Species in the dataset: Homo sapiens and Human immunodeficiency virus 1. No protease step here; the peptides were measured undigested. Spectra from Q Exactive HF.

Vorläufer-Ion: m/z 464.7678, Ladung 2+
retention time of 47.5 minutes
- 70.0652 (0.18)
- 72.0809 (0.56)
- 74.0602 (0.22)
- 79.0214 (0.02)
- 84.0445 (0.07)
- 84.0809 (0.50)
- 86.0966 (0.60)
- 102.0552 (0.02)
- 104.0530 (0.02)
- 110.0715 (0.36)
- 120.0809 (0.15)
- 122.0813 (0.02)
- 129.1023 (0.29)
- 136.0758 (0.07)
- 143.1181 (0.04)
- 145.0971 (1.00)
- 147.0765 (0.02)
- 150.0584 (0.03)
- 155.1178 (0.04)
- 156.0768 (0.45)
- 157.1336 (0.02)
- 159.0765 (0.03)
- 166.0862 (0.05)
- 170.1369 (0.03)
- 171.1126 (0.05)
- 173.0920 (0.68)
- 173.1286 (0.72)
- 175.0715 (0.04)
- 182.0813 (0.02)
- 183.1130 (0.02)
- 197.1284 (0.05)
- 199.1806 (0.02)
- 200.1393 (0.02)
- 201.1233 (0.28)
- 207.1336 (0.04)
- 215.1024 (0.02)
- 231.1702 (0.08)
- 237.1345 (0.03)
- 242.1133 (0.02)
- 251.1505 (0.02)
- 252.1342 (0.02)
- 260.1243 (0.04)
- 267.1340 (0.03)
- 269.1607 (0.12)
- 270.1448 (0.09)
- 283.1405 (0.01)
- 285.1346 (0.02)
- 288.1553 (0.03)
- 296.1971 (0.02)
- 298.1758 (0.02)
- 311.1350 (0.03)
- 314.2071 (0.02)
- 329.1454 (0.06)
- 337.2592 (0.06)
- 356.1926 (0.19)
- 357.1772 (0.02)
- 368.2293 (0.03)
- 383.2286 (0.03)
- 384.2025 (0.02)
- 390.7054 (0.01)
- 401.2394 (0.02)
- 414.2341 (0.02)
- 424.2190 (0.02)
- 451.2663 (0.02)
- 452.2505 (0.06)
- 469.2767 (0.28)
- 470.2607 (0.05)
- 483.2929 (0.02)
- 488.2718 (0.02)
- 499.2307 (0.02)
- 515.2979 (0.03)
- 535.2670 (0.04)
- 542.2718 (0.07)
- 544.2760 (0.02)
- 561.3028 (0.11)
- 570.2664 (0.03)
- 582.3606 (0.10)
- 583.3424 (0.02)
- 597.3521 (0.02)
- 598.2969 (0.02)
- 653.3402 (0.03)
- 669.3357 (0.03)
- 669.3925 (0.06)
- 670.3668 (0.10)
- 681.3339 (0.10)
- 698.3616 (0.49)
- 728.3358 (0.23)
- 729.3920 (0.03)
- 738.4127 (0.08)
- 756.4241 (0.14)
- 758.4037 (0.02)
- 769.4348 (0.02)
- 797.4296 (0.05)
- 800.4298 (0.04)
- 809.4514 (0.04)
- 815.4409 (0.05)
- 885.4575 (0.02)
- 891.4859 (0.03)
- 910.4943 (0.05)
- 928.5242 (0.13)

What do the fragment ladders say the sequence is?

The 2+ precursor ion, m/z 464.7678, has neutral mass 927.521 Da.

y ions in order from the C-terminus, measured from water plus a proton (19.018):
y2 231.1702: +212.1524 = a gap that may be L/I + V (this step gives no order)
y3 368.2293: +137.0591 = H
y4 515.2979: +147.0686 = F
y6 729.3920: +214.0941 = a gap that may be D + V (this step gives no order)
y7 800.4298: +71.0378 = A
Intact peptide (MH+) less the final y ion: 128.10 = K

From a start of one proton (1.007), the b ions read from the N-terminal end:
b2 200.1393: +199.1320 = a gap that may be A + K (this step gives no order)
b4 414.2341: +214.0948 = a gap that may be D + V (this step gives no order)
b5 561.3028: +147.0687 = F
b6 698.3616: +137.0588 = H
b7 797.4296: +99.0680 = V
Last b -> MH+ - H2O (whole peptide): 113.09 = L/I

Combined: KA<214.0948>FHVL. These steps give only the mass of each gap. L is written for L/I.

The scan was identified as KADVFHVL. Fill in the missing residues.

214.0948 Da is DV, whose residues add up to 214.095.
The whole peptide comes to 927.518 Da, against 927.521 measured.

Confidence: 0.99
Peaks accounted for: imm L/I 86.0966, imm V 72.0809, imm K-NH3 84.0809, b6 698.3616, imm H 110.0715, y6-H2O++ 356.1926, imm F 120.0809, prec 928.5242, b5 561.3028, b6-NH3 681.3339, a6 670.3668, y2 231.1702, b7 797.4296, y7 800.4298, y3 368.2293, y6 729.3920, y4 515.2979, DVFH internal 499.2307, b5-NH3 544.2760, b2-NH3 183.1130, VFH internal 384.2025, a7 769.4348, b4 414.2341, b2 200.1393, b7-NH3++ 390.7054